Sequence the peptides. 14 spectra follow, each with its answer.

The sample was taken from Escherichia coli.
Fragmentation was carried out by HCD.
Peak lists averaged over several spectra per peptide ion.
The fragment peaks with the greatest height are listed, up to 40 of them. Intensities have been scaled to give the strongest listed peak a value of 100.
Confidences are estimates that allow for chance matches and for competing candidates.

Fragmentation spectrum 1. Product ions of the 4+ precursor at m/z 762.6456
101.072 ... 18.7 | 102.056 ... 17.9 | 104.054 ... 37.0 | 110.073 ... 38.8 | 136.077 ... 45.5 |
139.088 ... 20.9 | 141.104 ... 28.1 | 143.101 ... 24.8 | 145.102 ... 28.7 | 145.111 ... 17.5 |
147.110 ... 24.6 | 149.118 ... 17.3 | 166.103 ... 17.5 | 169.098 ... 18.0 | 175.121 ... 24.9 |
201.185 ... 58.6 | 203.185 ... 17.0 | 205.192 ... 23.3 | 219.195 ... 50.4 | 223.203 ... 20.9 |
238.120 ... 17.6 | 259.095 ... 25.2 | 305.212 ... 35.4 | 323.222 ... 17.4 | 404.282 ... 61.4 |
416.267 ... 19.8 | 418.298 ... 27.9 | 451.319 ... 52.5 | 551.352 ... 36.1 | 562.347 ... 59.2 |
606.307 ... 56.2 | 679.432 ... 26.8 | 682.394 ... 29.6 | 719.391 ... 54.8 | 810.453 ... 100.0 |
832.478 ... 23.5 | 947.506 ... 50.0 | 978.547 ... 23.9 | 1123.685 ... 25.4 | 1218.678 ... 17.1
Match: (itraq8)-GEDIIDFSMGNPDGATPPHIVEK(itraq8), probability 90%
Calculated monoisotopic mass: 3046.5531 Da; Organism: Escherichia coli
Annotation:
562.347: y7²⁺
606.307: b3
719.391: b4
451.319: y1
947.506: b6
110.073: immonium H
104.054: immonium M
305.212: tag ion
679.432: y3
1123.685: y7
832.478: b5
102.056: immonium E

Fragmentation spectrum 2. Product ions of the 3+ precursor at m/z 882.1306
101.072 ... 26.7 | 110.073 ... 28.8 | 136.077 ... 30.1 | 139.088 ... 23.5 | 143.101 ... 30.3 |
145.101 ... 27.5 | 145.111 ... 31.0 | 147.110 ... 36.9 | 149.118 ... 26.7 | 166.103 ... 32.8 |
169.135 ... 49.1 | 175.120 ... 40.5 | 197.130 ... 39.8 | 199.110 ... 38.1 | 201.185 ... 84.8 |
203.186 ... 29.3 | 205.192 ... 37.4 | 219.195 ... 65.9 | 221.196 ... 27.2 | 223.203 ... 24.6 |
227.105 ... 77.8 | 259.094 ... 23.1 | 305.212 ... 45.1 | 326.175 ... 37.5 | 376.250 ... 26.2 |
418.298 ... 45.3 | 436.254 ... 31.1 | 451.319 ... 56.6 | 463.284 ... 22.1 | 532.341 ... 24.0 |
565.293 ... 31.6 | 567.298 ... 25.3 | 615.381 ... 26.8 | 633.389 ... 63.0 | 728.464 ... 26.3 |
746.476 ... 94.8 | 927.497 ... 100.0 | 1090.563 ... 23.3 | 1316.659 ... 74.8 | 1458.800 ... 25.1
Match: (itraq8)-INTIPVEEQPEYPGNLELER, probability 90%
Calculated monoisotopic mass: 2643.3699 Da; Organism: Escherichia coli
Annotation:
927.497: y8
746.476: b4
1316.659: y11
633.389: b3
418.298: b1
305.212: tag ion
175.120: y1
326.175: int. PVE
136.077: immonium Y
615.381: b3-H2O
101.072: immonium Q
728.464: b4-H2O
532.341: b2
1090.563: y9

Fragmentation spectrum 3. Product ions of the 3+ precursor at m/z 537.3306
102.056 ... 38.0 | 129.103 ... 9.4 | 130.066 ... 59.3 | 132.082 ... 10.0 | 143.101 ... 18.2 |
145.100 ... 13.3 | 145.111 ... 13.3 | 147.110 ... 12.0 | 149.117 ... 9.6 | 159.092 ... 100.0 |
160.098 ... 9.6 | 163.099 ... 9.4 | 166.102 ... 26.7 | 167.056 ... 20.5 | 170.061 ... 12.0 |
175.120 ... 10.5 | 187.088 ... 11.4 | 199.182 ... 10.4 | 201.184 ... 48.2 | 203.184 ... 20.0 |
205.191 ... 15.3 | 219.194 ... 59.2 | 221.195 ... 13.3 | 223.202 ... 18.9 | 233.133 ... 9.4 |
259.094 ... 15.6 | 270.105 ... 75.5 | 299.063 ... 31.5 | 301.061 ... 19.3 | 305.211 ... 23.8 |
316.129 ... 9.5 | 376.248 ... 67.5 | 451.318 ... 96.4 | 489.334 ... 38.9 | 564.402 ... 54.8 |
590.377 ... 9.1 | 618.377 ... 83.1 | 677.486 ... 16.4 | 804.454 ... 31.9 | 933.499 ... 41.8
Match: (itraq8)-ALEWEILK(itraq8), probability 99%
Calculated monoisotopic mass: 1608.9701 Da; Organism: Escherichia coli
Annotation:
159.092: immonium W
451.318: y1
618.377: b3
376.248: b1
564.402: y2
933.499: b5
489.334: b2
102.056: immonium E
804.454: b4
305.211: tag ion
677.486: y3
160.098: immonium W isotope
316.129: int. EW
590.377: a3

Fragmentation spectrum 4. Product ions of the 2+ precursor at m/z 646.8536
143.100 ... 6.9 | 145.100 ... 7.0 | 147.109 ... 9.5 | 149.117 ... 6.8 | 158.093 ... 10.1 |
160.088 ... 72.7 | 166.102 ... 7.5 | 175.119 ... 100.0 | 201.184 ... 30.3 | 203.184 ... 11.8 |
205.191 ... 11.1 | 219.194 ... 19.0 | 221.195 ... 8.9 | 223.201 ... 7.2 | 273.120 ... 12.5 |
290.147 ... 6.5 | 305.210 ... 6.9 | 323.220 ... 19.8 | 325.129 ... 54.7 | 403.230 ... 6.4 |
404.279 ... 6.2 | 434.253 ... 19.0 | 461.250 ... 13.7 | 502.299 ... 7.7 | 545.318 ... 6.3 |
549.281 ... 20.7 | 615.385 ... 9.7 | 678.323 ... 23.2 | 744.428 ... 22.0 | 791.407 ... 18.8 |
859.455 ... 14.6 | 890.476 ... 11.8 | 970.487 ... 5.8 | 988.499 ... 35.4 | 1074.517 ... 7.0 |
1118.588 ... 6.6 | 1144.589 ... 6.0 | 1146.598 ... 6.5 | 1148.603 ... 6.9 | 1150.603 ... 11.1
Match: (itraq8)-EDEIVIDR, probability 99%
Calculated monoisotopic mass: 1291.6926 Da; Organism: Escherichia coli
Annotation:
175.119: y1
678.323: b3
744.428: y6
549.281: b2
434.253: b1
791.407: b4
859.455: y7
273.120: y2-NH3
890.476: b5
158.093: y1-NH3
615.385: y5
502.299: y4
305.210: tag ion
1118.588: b7
290.147: y2
403.230: y3

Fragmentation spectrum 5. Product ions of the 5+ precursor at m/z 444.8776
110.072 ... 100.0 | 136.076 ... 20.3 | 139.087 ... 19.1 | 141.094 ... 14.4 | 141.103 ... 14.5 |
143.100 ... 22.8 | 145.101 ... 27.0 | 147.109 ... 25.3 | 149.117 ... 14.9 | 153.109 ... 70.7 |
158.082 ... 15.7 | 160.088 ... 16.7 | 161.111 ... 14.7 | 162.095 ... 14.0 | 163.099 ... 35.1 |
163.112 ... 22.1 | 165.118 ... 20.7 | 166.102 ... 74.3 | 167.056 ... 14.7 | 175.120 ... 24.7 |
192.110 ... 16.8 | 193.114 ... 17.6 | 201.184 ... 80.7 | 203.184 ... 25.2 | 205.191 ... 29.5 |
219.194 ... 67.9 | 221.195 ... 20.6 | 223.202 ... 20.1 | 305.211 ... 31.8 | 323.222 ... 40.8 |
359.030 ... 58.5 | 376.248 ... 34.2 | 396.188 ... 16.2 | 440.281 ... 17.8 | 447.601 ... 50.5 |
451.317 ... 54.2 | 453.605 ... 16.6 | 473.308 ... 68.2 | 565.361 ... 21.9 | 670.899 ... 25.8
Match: (itraq8)-AHK(itraq8)PGSATIALNK(itraq8), probability 90%
Calculated monoisotopic mass: 2219.3518 Da; Organism: Escherichia coli
Annotation:
110.072: immonium H
473.308: b3²⁺
451.317: y1
376.248: b1
305.211: tag ion
670.899: b8-H2O²⁺
565.361: y2
453.605: b8³⁺

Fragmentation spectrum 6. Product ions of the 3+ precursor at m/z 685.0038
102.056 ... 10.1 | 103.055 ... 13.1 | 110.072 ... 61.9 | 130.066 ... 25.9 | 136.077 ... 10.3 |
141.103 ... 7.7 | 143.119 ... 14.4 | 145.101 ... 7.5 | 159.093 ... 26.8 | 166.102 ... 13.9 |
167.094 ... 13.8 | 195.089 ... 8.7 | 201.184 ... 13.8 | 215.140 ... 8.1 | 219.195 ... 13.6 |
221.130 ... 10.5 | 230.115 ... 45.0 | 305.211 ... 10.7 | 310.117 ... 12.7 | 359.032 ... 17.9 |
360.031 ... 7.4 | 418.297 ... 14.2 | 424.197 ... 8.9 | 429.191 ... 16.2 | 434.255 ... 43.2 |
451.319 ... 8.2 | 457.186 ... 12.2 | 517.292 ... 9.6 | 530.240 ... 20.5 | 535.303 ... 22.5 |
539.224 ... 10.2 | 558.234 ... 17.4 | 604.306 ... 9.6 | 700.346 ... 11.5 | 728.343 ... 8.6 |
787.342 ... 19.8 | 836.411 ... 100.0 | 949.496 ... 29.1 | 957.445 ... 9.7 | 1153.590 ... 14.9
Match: (itraq8)-ETWDLFGITFDGHPN, probability 99%
Calculated monoisotopic mass: 2051.9896 Da; Organism: Escherichia coli
Annotation:
836.411: b4
110.072: immonium H
230.115: y2
434.255: b1
949.496: b5
159.093: immonium W
535.303: b2
787.342: y7
1153.590: b7
167.094: int. GH-CO
310.117: int. DGH
457.186: int. FDGH
305.211: tag ion
539.224: y5
102.056: immonium E
957.445: y9
517.292: b2-H2O
424.197: y4
195.089: int. GH
215.140: int. IT

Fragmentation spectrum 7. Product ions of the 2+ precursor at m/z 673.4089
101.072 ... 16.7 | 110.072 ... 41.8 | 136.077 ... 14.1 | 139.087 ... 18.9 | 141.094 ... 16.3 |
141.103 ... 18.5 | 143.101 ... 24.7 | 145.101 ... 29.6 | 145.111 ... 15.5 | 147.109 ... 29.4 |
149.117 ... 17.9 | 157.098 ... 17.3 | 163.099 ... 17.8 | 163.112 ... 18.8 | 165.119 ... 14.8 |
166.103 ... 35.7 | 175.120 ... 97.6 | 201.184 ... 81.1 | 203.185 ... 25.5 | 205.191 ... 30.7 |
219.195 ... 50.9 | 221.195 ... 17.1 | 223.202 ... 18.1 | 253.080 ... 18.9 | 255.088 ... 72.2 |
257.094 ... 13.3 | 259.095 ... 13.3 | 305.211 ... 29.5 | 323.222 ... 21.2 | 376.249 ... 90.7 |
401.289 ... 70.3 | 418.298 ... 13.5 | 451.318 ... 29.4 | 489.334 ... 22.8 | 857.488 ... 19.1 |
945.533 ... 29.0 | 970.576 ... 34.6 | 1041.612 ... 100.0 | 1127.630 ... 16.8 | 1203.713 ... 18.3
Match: (itraq8)-ALQNVDLIR, probability 99%
Calculated monoisotopic mass: 1344.8032 Da; Organism: Escherichia coli
Annotation:
175.120: y1
376.249: b1
401.289: y3
970.576: y8
305.211: tag ion
945.533: b6
489.334: b2
857.488: y7
101.072: immonium Q

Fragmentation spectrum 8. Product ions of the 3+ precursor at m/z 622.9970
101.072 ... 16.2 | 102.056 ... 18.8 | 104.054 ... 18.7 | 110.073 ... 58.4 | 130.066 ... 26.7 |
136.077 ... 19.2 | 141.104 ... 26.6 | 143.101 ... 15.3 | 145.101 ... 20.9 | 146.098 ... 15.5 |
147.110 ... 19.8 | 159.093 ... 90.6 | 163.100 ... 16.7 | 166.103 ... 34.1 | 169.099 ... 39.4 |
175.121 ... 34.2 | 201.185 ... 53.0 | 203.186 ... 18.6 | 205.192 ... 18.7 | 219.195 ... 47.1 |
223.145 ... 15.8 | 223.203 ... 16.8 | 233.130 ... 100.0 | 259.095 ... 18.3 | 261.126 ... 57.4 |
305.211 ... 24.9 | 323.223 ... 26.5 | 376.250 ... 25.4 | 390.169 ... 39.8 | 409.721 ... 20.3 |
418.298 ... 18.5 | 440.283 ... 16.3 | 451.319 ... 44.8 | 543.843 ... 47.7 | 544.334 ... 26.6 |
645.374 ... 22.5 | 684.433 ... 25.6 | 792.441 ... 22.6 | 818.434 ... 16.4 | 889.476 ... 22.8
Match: (itraq8)-AQENAAWFTALANR, probability 99%
Calculated monoisotopic mass: 1865.9691 Da; Organism: Escherichia coli
Annotation:
159.093: immonium W
175.121: y1
544.334: y5
376.250: b1
305.211: tag ion
889.476: b6
792.441: y7
645.374: y6
102.056: immonium E
818.434: b5
101.072: immonium Q

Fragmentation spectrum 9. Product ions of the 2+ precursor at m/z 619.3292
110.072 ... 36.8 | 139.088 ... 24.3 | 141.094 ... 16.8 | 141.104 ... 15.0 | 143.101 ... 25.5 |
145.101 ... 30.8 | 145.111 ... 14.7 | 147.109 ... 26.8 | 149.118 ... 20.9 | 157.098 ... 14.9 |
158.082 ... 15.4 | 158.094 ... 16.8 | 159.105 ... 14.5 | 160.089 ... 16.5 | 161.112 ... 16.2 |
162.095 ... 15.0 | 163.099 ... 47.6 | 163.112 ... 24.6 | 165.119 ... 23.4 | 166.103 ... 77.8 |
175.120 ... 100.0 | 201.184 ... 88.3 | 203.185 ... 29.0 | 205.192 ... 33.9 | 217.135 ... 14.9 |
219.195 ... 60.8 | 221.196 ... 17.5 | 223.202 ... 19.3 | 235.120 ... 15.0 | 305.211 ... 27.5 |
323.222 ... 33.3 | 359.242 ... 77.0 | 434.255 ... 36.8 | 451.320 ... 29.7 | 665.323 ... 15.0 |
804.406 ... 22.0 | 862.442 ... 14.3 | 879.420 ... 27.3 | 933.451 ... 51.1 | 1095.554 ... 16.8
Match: (itraq8)-EC(cam)AVDAIR, probability 99%
Calculated monoisotopic mass: 1236.6439 Da; Organism: Escherichia coli
Annotation:
175.120: y1
359.242: y3
434.255: b1
305.211: tag ion
879.420: b5
804.406: y7
158.094: y1-NH3
665.323: b3

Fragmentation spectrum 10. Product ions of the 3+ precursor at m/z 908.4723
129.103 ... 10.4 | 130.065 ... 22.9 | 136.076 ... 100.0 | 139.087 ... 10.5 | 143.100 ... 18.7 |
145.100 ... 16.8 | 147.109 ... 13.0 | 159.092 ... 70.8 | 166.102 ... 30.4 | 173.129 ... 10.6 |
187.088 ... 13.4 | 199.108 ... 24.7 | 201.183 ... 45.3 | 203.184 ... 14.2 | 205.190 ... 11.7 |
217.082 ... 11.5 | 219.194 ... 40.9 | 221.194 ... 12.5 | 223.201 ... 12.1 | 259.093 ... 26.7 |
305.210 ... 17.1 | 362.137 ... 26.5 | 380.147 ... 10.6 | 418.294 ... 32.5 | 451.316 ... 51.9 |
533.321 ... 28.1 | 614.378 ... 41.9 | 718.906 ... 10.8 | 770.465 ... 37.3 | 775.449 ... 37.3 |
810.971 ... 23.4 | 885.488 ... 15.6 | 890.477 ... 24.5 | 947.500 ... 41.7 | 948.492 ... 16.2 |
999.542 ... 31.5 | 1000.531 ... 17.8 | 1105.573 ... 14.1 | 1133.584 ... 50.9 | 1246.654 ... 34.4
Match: (itraq8)-IDELN(deam)GWIYDTVNN(deam)GVYK(itraq8), probability 99%
Calculated monoisotopic mass: 2722.3951 Da; Organism: Escherichia coli
Annotation:
136.076: immonium Y
159.092: immonium W
451.316: y1
1133.584: b7
614.378: y2
947.500: b6
775.449: b4
770.465: y4
1246.654: b8
418.294: b1
999.542: y6
533.321: b2
362.137: int. YDT-H2O
890.477: b5
1000.531: y6 isotope
305.210: tag ion
948.492: b6 isotope
885.488: y5
1105.573: a7
217.082: int. DT
380.147: int. YDT

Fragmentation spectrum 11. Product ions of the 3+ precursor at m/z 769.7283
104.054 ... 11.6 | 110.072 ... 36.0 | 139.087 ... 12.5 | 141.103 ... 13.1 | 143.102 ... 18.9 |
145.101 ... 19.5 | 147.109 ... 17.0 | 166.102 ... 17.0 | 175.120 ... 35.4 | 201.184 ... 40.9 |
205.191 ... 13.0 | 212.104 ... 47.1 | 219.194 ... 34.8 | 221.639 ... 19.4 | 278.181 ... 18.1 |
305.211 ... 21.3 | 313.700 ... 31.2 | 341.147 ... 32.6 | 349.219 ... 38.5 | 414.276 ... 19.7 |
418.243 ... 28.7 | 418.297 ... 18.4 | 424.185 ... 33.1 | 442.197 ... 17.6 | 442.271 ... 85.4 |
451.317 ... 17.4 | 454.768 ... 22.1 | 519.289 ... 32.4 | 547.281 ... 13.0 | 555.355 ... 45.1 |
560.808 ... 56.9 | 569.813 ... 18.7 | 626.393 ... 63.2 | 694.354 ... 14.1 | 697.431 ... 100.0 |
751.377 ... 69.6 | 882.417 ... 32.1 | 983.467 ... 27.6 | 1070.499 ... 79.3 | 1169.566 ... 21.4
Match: (itraq8)-HIAAPNETVSTMGFEAATR, probability 99%
Calculated monoisotopic mass: 2306.1632 Da; Organism: Escherichia coli
Annotation:
697.431: b4
442.271: b1
1070.499: y10
751.377: y7
626.393: b3
560.808: b8-H2O²⁺
212.104: int. PN
555.355: b2
349.219: b4²⁺
110.072: immonium H
175.120: y1
341.147: int. PNE
519.289: b7²⁺
882.417: y8
313.700: b3²⁺
418.243: y4
983.467: y9
454.768: b6²⁺
1169.566: y11
305.211: tag ion
414.276: a1
221.639: b1²⁺
569.813: b8²⁺
278.181: b2²⁺
442.197: int. PNET
694.354: y6
547.281: y5
104.054: immonium M

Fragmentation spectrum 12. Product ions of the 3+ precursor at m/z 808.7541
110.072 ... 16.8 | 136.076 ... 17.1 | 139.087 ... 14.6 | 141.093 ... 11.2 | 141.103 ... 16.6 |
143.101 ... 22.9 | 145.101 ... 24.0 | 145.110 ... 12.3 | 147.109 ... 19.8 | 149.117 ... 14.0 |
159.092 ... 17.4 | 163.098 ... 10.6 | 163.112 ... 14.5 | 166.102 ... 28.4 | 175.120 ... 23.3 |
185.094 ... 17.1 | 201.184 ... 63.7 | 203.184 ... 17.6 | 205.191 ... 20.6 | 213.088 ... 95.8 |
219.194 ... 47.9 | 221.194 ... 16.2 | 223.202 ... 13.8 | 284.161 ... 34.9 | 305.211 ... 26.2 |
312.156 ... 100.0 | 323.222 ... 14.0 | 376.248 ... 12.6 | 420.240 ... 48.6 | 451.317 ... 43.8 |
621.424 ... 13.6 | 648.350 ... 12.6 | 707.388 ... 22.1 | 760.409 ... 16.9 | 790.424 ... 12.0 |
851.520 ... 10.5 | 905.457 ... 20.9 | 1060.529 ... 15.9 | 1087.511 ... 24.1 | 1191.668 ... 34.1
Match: (itraq8)-DVEAADK(itraq8)PFEFFMNR, probability 90%
Calculated monoisotopic mass: 2423.2405 Da
Annotation:
420.240: b1
305.211: tag ion
1087.511: y8
175.120: y1
905.457: b6
760.409: y9²⁺
648.350: b3
790.424: b5

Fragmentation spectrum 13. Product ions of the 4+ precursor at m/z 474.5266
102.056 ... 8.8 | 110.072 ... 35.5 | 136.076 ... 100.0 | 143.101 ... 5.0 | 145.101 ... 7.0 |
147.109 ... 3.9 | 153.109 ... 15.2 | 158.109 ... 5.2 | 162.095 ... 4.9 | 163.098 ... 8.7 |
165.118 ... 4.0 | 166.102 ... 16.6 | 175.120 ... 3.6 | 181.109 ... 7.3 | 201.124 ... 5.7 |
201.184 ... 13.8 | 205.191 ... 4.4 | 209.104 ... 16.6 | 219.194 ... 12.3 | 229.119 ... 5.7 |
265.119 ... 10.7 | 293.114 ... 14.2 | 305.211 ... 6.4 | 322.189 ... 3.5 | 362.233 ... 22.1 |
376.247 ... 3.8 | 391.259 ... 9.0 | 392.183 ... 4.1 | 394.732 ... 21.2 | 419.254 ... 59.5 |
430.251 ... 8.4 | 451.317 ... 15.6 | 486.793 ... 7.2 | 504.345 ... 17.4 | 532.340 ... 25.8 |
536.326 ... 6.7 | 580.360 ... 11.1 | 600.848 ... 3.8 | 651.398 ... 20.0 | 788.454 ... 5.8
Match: (itraq8)-GGIYEVLAHAEK(itraq8), probability 99%
Calculated monoisotopic mass: 1894.0774 Da; Organism: Escherichia coli
Annotation:
136.076: immonium Y
419.254: b2
110.072: immonium H
532.340: b3
362.233: b1
394.732: y4²⁺
651.398: y3
504.345: a3
209.104: int. AH
451.317: y1
293.114: int. YE
580.360: y2
265.119: int. YE-CO
391.259: a2
102.056: immonium E
430.251: y5²⁺
181.109: int. AH-CO
486.793: y6²⁺
536.326: y7²⁺
305.211: tag ion
788.454: y4
229.119: int. EV
201.124: int. EV-CO
392.183: int. YEV
600.848: y8²⁺
322.189: int. LAH

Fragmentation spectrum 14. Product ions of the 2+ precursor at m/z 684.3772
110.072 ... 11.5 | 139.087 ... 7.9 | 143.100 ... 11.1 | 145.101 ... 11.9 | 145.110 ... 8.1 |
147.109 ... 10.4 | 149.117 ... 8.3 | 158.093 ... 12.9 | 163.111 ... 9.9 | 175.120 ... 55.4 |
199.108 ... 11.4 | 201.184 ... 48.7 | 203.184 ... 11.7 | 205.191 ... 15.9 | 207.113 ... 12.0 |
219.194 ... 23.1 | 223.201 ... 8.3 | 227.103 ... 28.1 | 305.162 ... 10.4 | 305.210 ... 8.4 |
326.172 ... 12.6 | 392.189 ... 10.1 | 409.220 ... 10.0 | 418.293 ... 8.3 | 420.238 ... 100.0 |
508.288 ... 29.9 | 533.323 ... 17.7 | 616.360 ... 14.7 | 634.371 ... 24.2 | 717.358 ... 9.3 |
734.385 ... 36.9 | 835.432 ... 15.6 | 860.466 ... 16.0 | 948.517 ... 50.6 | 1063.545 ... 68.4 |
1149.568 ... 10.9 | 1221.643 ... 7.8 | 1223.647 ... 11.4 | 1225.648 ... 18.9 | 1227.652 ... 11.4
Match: (itraq8)-DLTPEVSFR, probability 99%
Calculated monoisotopic mass: 1366.7399 Da; Organism: Escherichia coli
Annotation:
420.238: b1
175.120: y1
948.517: y8
734.385: y6
508.288: y4
227.103: int. PE
634.371: b3
533.323: b2
860.466: b5
835.432: y7
616.360: b3-H2O
158.093: y1-NH3
326.172: int. PEV
199.108: int. TP
305.162: y2-NH3
392.189: y3-NH3
409.220: y3
717.358: y6-NH3
305.210: tag ion